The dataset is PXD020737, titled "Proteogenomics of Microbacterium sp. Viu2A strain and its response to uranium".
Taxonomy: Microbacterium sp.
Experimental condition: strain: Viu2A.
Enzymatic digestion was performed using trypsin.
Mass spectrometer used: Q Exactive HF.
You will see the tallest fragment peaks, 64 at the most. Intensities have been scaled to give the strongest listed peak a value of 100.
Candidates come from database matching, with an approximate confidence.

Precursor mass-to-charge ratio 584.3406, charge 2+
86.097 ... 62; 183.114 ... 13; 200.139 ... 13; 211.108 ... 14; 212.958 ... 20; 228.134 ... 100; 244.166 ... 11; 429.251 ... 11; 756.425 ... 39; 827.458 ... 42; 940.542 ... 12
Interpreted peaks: {"86.097": "L/I immonium", "200.139": "a2", "211.108": "b2-17", "228.134": "b2", "244.166": "y2", "429.251": "y4", "756.425": "y7", "827.458": "y8", "940.542": "y9"}
Assignment: LNIADVLANPK
Reliability: high, 99%
Intensity explained: 90% | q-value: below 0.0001 | Observed mass: 1166.667 Da | Order not shown by the fragments: L1-N2, D5-L7, A8-N9, P10-K11